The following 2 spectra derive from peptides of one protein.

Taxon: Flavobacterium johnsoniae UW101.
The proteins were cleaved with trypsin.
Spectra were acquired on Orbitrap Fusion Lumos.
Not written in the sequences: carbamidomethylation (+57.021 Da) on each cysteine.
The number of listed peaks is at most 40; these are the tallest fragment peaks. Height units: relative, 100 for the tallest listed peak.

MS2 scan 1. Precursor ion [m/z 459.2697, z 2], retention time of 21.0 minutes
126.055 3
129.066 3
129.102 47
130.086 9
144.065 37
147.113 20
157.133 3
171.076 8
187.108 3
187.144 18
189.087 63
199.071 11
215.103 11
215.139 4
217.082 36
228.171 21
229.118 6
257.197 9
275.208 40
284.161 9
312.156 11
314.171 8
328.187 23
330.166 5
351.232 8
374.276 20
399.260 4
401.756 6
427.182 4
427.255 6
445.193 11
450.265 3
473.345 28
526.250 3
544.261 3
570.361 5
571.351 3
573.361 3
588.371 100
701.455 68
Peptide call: DTIDVVKK (99%)
Identified fragments:
- 147.113: y1+
- 275.208: y2+
- 374.276: y3+
- 473.345: y4+
- 588.371: y5+
- 701.455: y6+
- 351.232: y6++
- 401.756: y7++
- 217.082: b2+
- 330.166: b3+
- 445.193: b4+
- 544.261: b5+
- 129.102: y1-H2O+
- 130.086: y1-NH3+
- 257.197: y2-H2O+
- 570.361: y5-H2O+
- 571.351: y5-NH3+
- 199.071: b2-H2O+
- 312.156: b3-H2O+
- 427.182: b4-H2O+
- 526.250: b5-H2O+
- 189.087: a2+
- 450.265: prec-H2O++
- 187.108: int DV-CO
- 187.144: int TI-CO
- 215.103: int DV
- 215.139: int TI
- 228.171: int VK
- 229.118: int ID
- 314.171: int DVV
- 328.187: int IDV
- 427.255: int IDVV

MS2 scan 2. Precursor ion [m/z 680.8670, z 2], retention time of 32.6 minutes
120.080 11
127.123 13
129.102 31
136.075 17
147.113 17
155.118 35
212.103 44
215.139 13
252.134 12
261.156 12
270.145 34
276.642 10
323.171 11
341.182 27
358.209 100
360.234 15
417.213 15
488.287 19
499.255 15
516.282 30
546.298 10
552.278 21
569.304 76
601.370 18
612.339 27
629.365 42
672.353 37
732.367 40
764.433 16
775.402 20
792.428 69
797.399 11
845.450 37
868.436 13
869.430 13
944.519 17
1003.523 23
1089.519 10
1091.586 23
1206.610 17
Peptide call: [Delta:H(2)C(2)]-KDFVLYPNPNK (90%)
Identified fragments:
- 147.113: y1+
- 261.156: y2+
- 358.209: y3+
- 569.304: y5+
- 732.367: y6+
- 845.450: y7+
- 944.519: y8+
- 1091.586: y9+
- 546.298: y9++
- 1206.610: y10+
- 155.118: b1+
- 270.145: b2+
- 417.213: b3+
- 516.282: b4+
- 629.365: b5+
- 792.428: b6+
- 1003.523: b8+
- 129.102: y1-H2O+
- 341.182: y3-NH3+
- 552.278: y5-NH3+
- 276.642: y5-NH3++
- 252.134: b2-H2O+
- 499.255: b4-NH3+
- 612.339: b5-NH3+
- 775.402: b6-NH3+
- 127.123: a1+
- 488.287: a4+
- 601.370: a5+
- 764.433: a6+
- 672.353: prec-NH3++
- 212.103: int PN
- 120.080: immonium F
- 136.075: immonium Y

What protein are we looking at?
Proprotein convertase, P (Fjoh_0798, A5FLU4).

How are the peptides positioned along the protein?
DTIDVVKK (800-807), KDFVLYPNPNK (807-817).

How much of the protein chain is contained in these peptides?
18 of 886 residues covered (2%).